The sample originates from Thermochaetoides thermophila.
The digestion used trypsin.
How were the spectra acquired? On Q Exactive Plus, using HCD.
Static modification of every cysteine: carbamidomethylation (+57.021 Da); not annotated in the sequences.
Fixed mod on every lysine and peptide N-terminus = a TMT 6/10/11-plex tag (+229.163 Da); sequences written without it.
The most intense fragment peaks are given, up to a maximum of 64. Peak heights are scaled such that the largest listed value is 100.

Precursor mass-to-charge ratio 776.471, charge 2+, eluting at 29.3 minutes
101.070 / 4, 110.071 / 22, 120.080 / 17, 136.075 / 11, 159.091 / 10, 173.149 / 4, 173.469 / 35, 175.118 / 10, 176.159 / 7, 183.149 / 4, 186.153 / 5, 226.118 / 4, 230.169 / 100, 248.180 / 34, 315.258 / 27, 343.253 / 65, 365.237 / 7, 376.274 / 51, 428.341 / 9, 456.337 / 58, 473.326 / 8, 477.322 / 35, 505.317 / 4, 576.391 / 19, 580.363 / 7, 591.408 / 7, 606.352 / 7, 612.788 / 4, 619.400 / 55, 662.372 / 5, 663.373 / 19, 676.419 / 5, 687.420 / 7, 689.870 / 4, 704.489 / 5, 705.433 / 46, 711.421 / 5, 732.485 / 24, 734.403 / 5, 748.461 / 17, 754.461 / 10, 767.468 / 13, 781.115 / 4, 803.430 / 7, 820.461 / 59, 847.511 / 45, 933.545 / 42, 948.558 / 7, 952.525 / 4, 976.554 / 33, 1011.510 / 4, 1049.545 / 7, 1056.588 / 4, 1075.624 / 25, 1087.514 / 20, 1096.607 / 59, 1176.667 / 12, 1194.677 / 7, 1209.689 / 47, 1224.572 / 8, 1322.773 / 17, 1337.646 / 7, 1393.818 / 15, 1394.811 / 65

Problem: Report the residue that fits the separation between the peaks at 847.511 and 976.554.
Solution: gap=129.043; residue=glutamate (E); residue mass=129.043

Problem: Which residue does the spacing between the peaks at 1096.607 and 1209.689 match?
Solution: The peaks are 113.082 apart, matching leucine or isoleucine (L/I) with residue mass 113.084.

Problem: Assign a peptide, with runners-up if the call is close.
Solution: LLYIDEVTK (prob. 99%)

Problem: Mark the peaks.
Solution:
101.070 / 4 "?", 110.071 / 22 "?", 120.080 / 17 "?", 136.075 / 11 "imm. Y", 159.091 / 10 "?", 173.149 / 4 "?", 173.469 / 35 "?", 175.118 / 10 "?", 176.159 / 7 "?", 183.149 / 4 "?", 186.153 / 5 "?", 226.118 / 4 "?", 230.169 / 100 "tag ion", 248.180 / 34 "?", 315.258 / 27 "a1", 343.253 / 65 "b1", 365.237 / 7 "?", 376.274 / 51 "y1", 428.341 / 9 "a2", 456.337 / 58 "b2", 473.326 / 8 "?", 477.322 / 35 "y2", 505.317 / 4 "?", 576.391 / 19 "y3", 580.363 / 7 "?", 591.408 / 7 "a3", 606.352 / 7 "?", 612.788 / 4 "?", 619.400 / 55 "b3", 662.372 / 5 "?", 663.373 / 19 "?", 676.419 / 5 "?", 687.420 / 7 "y4-18", 689.870 / 4 "?", 704.489 / 5 "a4", 705.433 / 46 "y4", 711.421 / 5 "?", 732.485 / 24 "b4", 734.403 / 5 "?", 748.461 / 17 "?", 754.461 / 10 "?", 767.468 / 13 "precursor-18^2+", 781.115 / 4 "?", 803.430 / 7 "y5-17", 820.461 / 59 "y5", 847.511 / 45 "b5", 933.545 / 42 "y6", 948.558 / 7 "a6", 952.525 / 4 "?", 976.554 / 33 "b6", 1011.510 / 4 "?", 1049.545 / 7 "?", 1056.588 / 4 "?", 1075.624 / 25 "b7", 1087.514 / 20 "?", 1096.607 / 59 "y7", 1176.667 / 12 "b8", 1194.677 / 7 "?", 1209.689 / 47 "y8", 1224.572 / 8 "?", 1322.773 / 17 "?", 1337.646 / 7 "?", 1393.818 / 15 "?", 1394.811 / 65 "?"